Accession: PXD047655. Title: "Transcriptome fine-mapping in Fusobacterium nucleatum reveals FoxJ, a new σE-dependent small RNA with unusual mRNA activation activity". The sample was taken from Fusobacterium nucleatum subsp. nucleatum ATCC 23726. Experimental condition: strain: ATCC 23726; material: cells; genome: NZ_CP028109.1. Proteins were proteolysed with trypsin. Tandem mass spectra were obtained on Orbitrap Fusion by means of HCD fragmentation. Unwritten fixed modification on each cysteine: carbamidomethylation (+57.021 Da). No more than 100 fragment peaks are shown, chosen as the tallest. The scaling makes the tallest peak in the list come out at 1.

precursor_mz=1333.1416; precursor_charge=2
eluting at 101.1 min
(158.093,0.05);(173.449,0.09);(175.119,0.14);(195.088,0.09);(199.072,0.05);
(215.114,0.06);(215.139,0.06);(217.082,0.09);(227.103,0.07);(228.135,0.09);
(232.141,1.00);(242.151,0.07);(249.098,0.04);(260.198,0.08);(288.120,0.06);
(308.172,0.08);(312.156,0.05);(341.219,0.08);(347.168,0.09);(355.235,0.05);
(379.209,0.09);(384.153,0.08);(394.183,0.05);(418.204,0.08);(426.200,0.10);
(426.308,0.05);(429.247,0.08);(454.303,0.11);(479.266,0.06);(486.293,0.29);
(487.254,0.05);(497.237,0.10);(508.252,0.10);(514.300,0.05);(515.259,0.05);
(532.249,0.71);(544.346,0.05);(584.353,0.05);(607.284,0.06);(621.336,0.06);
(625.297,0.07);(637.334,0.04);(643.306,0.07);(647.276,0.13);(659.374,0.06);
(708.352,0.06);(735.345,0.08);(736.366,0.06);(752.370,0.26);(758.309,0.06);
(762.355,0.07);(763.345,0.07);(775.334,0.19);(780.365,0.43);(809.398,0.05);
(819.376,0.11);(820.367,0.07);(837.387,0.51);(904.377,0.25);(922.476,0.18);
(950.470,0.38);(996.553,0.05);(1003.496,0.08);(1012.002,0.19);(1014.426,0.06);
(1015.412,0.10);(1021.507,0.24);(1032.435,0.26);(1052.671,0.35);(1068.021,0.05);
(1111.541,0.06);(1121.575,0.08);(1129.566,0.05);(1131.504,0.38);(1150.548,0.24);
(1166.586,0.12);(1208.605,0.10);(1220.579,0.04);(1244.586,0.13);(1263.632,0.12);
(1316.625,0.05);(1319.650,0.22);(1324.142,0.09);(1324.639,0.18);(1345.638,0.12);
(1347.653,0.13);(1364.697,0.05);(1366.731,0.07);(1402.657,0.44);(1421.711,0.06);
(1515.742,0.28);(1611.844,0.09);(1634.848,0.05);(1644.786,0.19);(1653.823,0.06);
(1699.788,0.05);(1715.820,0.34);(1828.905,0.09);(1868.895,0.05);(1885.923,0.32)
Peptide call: GGLSEAQHGIAELGTIVQEQDNADGR
Certainty: 99%
Modifications: none; Chemical formula: C109H177N35O43; Calculated monoisotopic mass: 2664.2739 Da; Explained intensity: 74%; Bonds covered: 21 of 25; Organism: Fusobacterium nucleatum; Order not fixed by the main ion series: G1-L3, S4-E5, A6-Q7
Annotated peaks:
158.093: y1-NH3
175.119: y1
195.088: int HG
199.072: int SE-H2O
215.114: y2-NH3
215.139: int TI
217.082: int SE
228.135: b3
232.141: y2
242.151: int GIA
288.120: int SEA
308.172: int HGI
341.219: int IVQ
347.168: y3
379.209: int HGIA
394.183: int AQHG
418.204: y4
426.200: b5-H2O
497.237: b6-H2O
532.249: y5
625.297: b7-H2O
643.306: b7
647.276: y6
752.370: a8
758.309: y7-NH3
762.355: b8-H2O
763.345: b8-NH3
775.334: y7
780.365: b8
819.376: b9-H2O
820.367: b9-NH3
837.387: b9
904.377: y8
922.476: a10
950.470: b10
1003.496: b11-H2O
1012.002: y19²⁺
1014.426: y9-H2O
1015.412: y9-NH3
1021.507: b11
1032.435: y9
1111.541: y21²⁺
1131.504: y10
1150.548: b12
1244.586: y11
1263.632: b13
1324.142: precursor-H2O²⁺
1324.639: precursor-NH3²⁺
1345.638: y12
1402.657: y13
1421.711: b15
1515.742: y14
1644.786: y15
1715.820: y16
1828.905: y17
1868.895: y18-NH3
1885.923: y18